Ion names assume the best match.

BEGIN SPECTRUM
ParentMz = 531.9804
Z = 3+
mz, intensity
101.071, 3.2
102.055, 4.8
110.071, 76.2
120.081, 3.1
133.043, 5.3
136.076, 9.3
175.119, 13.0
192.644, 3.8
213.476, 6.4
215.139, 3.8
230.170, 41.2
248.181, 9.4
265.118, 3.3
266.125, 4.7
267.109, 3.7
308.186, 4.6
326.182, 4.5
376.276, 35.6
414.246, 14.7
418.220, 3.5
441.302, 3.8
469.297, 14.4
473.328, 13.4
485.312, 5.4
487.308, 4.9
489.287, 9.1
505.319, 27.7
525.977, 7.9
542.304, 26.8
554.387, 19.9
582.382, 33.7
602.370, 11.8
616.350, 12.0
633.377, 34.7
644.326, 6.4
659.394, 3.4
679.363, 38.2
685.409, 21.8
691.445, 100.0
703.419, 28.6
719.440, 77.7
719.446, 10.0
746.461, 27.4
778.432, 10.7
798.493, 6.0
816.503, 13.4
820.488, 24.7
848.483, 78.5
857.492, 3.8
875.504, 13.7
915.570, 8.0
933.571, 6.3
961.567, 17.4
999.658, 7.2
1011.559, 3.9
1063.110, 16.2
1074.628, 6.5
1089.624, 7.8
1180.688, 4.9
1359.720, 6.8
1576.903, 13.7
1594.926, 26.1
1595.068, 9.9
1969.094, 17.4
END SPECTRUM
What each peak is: 175.119 -> y1; 414.246 -> y4; 542.304 -> y5; 679.363 -> y6; 778.432 -> y7; 489.287 -> b3; 602.370 -> b4; 703.419 -> b5; 816.503 -> b6; 915.570 -> b7; 1180.688 -> b9; 326.182 -> y3-NH3; 685.409 -> b5-H2O; 798.493 -> b6-H2O; 525.977 -> p-H2O(3+); 101.071 -> Q immonium; 110.071 -> H immonium; 230.170 -> cleaved tag
Peptide candidates:
* [TMT6plex]-SATLTLVHQAPAR [99%]
Share of listed intensity explained: 31%; Bonds covered: 8 of 12; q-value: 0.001; From protein: ATP-dependent RNA helicase DDX24 (DDX24, Q9GZR7); Measured neutral mass: 1592.919 Da; Stretches of unproven order: S1-T3, A10-A12

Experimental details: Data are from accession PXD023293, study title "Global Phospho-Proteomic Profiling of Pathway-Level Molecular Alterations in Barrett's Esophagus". The analysed material came from Homo sapiens. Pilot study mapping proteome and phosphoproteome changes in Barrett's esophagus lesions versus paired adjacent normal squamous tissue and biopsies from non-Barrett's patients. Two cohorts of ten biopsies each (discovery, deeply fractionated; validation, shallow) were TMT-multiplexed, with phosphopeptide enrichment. Recorded for this sample: material: esophageal biopsy; multiplexed: Barrett's esophagus, paired adjacent normal and non-Barrett's control biopsies. Protein digestion was performed with trypsin. Source instrument: Q Exactive HF-X. Fragment peaks have been charge-reduced to 1+ wherever their charge could be determined.